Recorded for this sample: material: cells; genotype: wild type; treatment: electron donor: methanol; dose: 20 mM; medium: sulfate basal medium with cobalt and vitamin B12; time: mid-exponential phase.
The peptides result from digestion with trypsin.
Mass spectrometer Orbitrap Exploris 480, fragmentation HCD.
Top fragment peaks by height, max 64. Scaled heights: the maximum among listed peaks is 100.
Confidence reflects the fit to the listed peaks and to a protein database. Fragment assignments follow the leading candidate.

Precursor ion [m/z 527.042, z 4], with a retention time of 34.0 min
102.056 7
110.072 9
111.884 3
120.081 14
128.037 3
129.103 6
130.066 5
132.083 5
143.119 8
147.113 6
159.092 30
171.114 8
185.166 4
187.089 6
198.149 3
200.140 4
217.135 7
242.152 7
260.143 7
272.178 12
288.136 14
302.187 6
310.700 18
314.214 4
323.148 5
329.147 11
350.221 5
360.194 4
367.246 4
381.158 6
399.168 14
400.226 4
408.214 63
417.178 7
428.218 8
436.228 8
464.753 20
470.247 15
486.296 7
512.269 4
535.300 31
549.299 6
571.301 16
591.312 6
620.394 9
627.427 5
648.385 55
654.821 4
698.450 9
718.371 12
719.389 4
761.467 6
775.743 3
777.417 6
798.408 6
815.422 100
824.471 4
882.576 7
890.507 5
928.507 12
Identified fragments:
m/z 815.422: y7
m/z 408.214: y7^2
m/z 648.385: b6
m/z 535.300: b5
m/z 159.092: imm W
m/z 464.753: y8^2
m/z 571.301: y5
m/z 470.247: y4
m/z 120.081: imm F
m/z 288.136: int(TW)
m/z 399.168: int(ETW-H2O)
m/z 928.507: y8
m/z 718.371: y6
m/z 110.072: imm H
m/z 620.394: a6
m/z 102.056: imm E
m/z 260.143: int(TW-CO)
m/z 417.178: int(ETW)
m/z 242.152: int(QI)
m/z 777.417: y13-NH3^2
m/z 761.467: b7
m/z 890.507: b8
m/z 323.148: int(HGQ)
m/z 350.221: b3
m/z 185.166: a2
Candidate sequences:
1. LVHGQIIETWLPFTHASR (confidence 99%)
Mods: none
Formula: C98H149N27O25
Intensity explained: 69%
Cleavages seen: 10 of 17
Protein match: PTS mannose/fructose/sorbose transporter subunit IIB (C3Y92_11925, A0A4P6HP81)
Position in protein: 10-27
Observed mass: 2104.139 Da
Residues the ladder does not order: L1-H3, G4-Q5, T9-W10, H15-R18